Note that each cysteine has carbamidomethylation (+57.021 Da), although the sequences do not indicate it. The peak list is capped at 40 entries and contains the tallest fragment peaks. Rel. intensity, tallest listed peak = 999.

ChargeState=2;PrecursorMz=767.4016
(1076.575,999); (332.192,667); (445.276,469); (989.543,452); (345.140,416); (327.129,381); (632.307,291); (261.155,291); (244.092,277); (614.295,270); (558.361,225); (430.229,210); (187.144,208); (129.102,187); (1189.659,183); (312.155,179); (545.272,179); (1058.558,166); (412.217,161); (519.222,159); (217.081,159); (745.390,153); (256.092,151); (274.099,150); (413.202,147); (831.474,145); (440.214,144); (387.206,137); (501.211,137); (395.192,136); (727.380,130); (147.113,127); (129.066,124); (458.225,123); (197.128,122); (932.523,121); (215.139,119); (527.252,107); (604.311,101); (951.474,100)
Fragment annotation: y1 +K 147.113, y2 +N 261.155, y3 +A 332.192, y4 +I 445.276, y5 +L 558.361, y7 +CL 831.474, y8 +T 932.523, y9 +G 989.543, y10 +S 1076.575, y11 +L 1189.659, b2 +AG 129.066, b3 +D 244.092, b4 +T 345.140, b5 +L 458.225, y1-H2O 129.102, y10-H2O 1058.558, b4-H2O 327.129, b5-H2O 440.214, a5 430.229, internal-TL-CO 187.144, internal-TL-H2O 197.128, internal-TL 215.139, internal-DT 217.081, internal-CLL 387.206
Ranking:
1. AGDTLSGTCLLIANK (almost certain, 99%)
Modifications: only the fixed ones; Elemental formula: C64H112N18O23S; Share of listed intensity explained: 72%; Bonds covered: 12 of 14; Neutral mass: 1532.789 Da

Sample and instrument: Conditions of this sample: material: cells. Proteins were subjected to digestion with trypsin. Run on Orbitrap Fusion Lumos.